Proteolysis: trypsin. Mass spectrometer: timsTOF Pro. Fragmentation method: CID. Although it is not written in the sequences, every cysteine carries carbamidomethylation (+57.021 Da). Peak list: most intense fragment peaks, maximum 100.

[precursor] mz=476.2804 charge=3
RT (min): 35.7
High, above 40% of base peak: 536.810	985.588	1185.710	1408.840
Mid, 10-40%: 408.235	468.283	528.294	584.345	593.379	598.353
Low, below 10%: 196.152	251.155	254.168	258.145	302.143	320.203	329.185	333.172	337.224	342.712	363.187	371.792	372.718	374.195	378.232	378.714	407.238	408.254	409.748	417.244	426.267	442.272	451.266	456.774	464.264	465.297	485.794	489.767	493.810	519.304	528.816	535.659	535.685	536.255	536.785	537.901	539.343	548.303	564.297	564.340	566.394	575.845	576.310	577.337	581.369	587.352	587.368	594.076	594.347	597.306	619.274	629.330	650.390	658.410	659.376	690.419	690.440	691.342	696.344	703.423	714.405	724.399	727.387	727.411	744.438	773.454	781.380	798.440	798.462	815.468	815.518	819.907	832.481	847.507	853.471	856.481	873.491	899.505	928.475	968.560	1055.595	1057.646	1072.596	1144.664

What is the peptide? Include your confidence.
QILSGLAYLHRR (99%)

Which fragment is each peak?
258.145,int LSG
329.185,int SGLA
337.224,b3-18
372.718,y5^2
408.235,y6^2
442.272,b4
468.283,y3
528.294,y9-17^2
536.810,y9^2
564.340,y4-17
581.369,y4
584.345,y10-18^2
727.411,y5-17
744.438,y5
798.440,y6-17
815.468,y6
968.560,y8-17
985.588,y8
1055.595,y9-17
1072.596,y9
1185.710,y10

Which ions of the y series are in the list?
y3, y4, y5, y6, y8, y9 and y10.

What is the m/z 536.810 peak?
m/z 536.810 is labelled y9^2, which refers to the last 9 residues (SGLAYLHRR), charge 2+.